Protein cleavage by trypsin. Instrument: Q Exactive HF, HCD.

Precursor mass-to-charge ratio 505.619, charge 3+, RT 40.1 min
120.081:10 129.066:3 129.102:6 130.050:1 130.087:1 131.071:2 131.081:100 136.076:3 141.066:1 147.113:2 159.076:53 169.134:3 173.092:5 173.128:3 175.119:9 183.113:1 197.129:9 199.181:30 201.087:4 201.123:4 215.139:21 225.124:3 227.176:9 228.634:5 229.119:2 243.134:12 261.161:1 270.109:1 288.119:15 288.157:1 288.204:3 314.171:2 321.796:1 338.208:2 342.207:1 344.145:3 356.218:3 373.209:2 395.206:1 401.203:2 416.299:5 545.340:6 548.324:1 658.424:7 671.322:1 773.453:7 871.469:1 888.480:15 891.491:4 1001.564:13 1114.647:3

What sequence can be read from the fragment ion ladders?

For precursor m/z 505.619 and charge 3+: neutral mass 1513.835 Da.

The y ions, taken from the C-terminus, build up from water plus a proton (19.018):
y1 175.119: +156.101 = R
y2 288.204: +113.085 = L/I
y3 416.299: +128.095 = K
y4 545.340: +129.041 = E
y5 658.424: +113.084 = L/I
y6 773.453: +115.029 = D
y7 888.480: +115.027 = D
y8 1001.564: +113.084 = L/I
y9 1114.647: +113.083 = L/I
The whole peptide (MH+) lies 400.20 above the last y ion, matching a gap, not read here

b ions in order from the N-terminus, measured from a proton (1.007):
b2 159.076: +158.069 = maybe A + S, or G + T; order not shown
b3 288.119: +129.043 = E
b4 401.203: +113.084 = L/I

Partial sequence: {158.069}ELLLDDLEKLR. L is written for L/I.

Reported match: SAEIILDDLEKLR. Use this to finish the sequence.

Gap 158.069 -> SA (158.069)
Total: 1513.835 Da calculated, 1513.835 Da from the precursor.

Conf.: 99%
Peak identities:
a2: 131.081
b2-H2O: 141.066
b2: 159.076
int AE-CO: 173.092
y1: 175.119
int II-CO: 199.181
int AE: 201.087
int LD-CO: 201.123
int EI-CO: 215.139
int EI-H2O: 225.124
int II: 227.176
int LD: 229.119
int EI: 243.134
b3-H2O: 270.109
b3: 288.119
y2: 288.204
int AEI: 314.171
int EII-H2O: 338.208
int LDD: 344.145
int EII: 356.218
a4: 373.209
b4: 401.203
y3: 416.299
y4: 545.340
y5: 658.424
y6: 773.453
y7: 888.480
y8: 1001.564
y9: 1114.647